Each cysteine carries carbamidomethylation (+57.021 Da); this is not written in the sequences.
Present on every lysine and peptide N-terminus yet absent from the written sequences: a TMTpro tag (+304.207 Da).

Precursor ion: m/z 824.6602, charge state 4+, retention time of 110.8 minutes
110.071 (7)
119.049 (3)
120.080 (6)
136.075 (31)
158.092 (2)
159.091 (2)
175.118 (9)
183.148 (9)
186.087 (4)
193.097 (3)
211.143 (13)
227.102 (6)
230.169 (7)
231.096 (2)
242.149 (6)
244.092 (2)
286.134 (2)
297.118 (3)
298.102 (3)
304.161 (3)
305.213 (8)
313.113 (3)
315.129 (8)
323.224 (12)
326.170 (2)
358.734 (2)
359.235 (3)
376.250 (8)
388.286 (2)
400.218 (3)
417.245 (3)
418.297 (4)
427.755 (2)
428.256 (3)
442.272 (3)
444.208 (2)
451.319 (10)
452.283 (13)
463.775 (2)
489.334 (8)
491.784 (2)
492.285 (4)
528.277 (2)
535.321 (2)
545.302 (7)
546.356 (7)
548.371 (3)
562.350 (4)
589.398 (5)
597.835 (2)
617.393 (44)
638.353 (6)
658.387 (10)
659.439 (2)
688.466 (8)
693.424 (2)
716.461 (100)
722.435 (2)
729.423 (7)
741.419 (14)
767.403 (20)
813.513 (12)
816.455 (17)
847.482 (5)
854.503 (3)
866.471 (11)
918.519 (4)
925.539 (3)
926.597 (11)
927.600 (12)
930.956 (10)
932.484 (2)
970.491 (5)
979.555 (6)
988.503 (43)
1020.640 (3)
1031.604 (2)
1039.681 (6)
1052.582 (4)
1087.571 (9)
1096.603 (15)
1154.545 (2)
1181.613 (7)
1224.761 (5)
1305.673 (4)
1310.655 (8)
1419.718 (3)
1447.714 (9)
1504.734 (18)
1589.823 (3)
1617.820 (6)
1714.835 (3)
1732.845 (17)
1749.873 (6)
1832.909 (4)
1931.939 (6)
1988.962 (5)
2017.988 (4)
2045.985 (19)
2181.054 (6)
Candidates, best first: {"FWEVISDEHGIDQAGGYVGDSALQLER": "99%"}
Modifications: only the fixed ones; Elemental formula: C140[13C]7H220N36[15N]2O48; Monoisotopic mass: 3294.6118 Da; Source protein: Tubulin beta-6 chain (Tubb6, Q922F4); Location: 20-46; Observed mass: 3294.612 Da; Order not shown by the fragments: W2-E3, S6-D7, G19-D20
Assignments:
175.118: y1+
304.161: y2+
417.245: y3+
545.302: y4+
658.387: y5+
729.423: y6+
816.455: y7+
988.503: y9+
1087.571: y10+
452.283: b1+
767.403: b3+
866.471: b4+
979.555: b5+
1181.613: b7+
1310.655: b8+
1447.714: b9+
1504.734: b10+
1617.820: b11+
1732.845: b12+
930.956: b13++
1931.939: b14+
1988.962: b15+
2045.985: b16+
158.092: y1-NH3+
400.218: y3-NH3+
528.277: y4-NH3+
970.491: y9-H2O+
1714.835: b12-H2O+
1419.718: a9+
1589.823: a11+
2017.988: a16+
186.087: internal AGG
242.149: internal LQ
244.092: internal DQ
315.129: internal DQA
110.071: imm(H)
120.080: imm(F)
136.075: imm(Y)
159.091: imm(W)
305.213: cleaved tag

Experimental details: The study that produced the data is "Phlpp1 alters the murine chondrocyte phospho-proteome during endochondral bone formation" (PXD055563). The sample derives from Mus musculus. Enzymatic digestion was performed using trypsin. For these measurements the instrument was Orbitrap Fusion Lumos.